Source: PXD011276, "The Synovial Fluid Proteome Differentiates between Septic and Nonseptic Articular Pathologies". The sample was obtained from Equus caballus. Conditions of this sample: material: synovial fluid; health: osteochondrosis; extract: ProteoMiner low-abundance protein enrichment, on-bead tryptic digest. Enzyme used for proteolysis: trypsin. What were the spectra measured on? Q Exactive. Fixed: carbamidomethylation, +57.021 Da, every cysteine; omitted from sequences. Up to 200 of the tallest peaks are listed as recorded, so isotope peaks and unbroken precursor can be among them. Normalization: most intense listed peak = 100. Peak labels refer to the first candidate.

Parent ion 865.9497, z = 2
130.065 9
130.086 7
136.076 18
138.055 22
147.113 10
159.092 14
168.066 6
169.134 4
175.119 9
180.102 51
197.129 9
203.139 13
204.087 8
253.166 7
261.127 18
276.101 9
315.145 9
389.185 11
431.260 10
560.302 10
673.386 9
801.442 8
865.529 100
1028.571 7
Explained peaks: y1-NH3 130.086, y1 147.113, imm W 159.092, b2-CH4SO 197.129, b2 261.127, b3 389.185, y4 431.260, y5 560.302, y6 673.386, y7 801.442, y9 1028.571
Assignment: IM[Oxidation]QWQNIQLENGLK
Chance of being right: 99%
Modifications: oxidation on M2; Molecular formula: C76H123N21O23S; Intensity explained: 30%; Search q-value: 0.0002; From protein: Alpha-2-macroglobulin (A2M, F6QAD8); Position in protein: 175-188; Organism: Equus caballus; Observed mass: 1729.885 Da; Residues whose order the peaks leave open: I1-M2, W4-Q5, N6-I7, N11-L13